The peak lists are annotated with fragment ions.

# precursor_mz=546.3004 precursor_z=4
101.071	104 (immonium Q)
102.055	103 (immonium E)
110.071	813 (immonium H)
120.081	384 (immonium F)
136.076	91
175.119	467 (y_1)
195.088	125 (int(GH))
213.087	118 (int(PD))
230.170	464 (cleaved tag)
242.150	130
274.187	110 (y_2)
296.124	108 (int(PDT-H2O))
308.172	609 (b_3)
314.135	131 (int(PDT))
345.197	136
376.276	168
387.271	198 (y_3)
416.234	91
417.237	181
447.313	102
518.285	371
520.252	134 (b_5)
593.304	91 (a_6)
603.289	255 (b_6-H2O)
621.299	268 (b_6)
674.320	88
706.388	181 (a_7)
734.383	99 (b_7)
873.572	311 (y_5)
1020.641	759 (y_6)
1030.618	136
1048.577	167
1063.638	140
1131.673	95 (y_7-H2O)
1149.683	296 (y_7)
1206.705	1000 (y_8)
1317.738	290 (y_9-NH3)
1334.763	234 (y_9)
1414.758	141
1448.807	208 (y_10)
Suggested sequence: LGHPDTLNQGEFK(tmt)ELVR
ID confidence: 99%
Other possibilities: none found
Modified residues: a TMT 6/10/11-plex tag on K13
Error: -0.9 ppm
Share of listed intensity explained: 80%
Bonds covered: 12 of 16
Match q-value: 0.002
Taxon: Homo sapiens
Neutral mass: 2181.172 Da

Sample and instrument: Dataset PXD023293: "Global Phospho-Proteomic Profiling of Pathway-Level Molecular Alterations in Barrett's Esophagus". The sample is from Homo sapiens. Experimental condition: material: esophageal biopsy; multiplexed: Barrett's esophagus, paired adjacent normal and non-Barrett's control biopsies. Digestion enzyme: trypsin. The peptides were measured on Q Exactive HF-X. Fragment m/z values are singly charged equivalents where a charge could be assigned, and as recorded otherwise.